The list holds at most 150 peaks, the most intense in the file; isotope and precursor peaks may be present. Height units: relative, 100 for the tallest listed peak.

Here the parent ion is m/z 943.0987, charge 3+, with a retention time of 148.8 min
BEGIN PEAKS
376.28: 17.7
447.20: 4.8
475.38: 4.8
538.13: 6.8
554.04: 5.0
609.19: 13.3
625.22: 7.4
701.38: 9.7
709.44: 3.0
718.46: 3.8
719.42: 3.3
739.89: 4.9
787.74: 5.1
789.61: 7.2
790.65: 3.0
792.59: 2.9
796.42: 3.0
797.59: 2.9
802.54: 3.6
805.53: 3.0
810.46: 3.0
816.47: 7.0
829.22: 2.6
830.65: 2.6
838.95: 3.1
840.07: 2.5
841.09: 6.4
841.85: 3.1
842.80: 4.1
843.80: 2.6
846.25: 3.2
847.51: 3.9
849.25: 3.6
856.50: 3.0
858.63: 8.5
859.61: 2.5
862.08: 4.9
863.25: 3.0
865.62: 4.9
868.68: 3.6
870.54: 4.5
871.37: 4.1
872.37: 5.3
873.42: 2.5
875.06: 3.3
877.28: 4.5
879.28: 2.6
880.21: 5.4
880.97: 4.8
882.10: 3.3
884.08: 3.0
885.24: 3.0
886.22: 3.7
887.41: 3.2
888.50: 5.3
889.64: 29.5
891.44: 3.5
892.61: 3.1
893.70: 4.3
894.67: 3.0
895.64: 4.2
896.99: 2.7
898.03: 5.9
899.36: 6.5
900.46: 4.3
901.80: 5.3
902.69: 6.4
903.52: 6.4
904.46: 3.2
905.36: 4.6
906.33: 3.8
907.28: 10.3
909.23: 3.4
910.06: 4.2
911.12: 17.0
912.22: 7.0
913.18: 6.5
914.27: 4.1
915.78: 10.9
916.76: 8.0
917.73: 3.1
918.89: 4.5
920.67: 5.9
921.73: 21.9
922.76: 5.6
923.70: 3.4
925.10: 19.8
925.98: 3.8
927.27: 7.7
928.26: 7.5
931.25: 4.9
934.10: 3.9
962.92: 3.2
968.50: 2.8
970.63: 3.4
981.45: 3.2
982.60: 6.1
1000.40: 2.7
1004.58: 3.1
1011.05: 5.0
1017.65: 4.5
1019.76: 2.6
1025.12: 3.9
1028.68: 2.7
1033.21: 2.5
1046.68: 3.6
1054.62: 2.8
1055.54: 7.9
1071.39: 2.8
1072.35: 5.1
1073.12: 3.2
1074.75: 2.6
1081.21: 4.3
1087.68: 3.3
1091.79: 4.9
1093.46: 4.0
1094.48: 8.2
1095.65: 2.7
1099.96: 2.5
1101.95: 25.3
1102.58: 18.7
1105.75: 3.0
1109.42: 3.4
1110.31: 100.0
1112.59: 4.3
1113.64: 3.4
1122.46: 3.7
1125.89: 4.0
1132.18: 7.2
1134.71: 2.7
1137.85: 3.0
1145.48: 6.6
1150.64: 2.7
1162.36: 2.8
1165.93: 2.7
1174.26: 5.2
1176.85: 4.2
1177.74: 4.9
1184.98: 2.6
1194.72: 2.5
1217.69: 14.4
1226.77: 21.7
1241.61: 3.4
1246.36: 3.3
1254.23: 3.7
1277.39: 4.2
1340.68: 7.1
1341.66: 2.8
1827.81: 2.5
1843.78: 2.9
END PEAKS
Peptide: [Acetyl]-M[Oxidation]M[Oxidation]C[Carbamidomethyl]GAPSATMPATAETQEVADQVK[TMT6plex] - toss-up, 45% / [Acetyl]-M[Oxidation]MC[Carbamidomethyl]GAPSATM[Oxidation]PATAETQEVADQVK[TMT6plex] - toss-up, 40% / [Acetyl]-MM[Oxidation]C[Carbamidomethyl]GAPSATM[Oxidation]PATAETQEVADQVK[TMT6plex] - long shot, 15%
These differ only in where the modification sits.
Source protein: Cystatin-B (Cstb, Q62426) | Protein's organism: Mus musculus | Observed mass: 2826.274 Da
Identified fragments (first sequence):
376.28 y1
475.38 y2
625.22 b5
701.38 y4-17
718.46 y4
789.61 y5
790.65 y5 M+1
858.63 y14^2+
888.50 y6
981.45 b9
1017.65 y7
1094.48 b10-18
1095.65 b10-18 M+1
1101.95 y19^2+
1217.69 b23-18^2+
1226.77 b23^2+

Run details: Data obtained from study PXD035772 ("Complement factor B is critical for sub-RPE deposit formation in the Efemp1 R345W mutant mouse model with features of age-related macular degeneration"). Derived from Mus musculus. Proteins were digested with trypsin. Tandem mass spectra were obtained on Orbitrap Fusion Lumos by means of CID fragmentation. The fragment scans are low resolution (about ±0.5 m/z).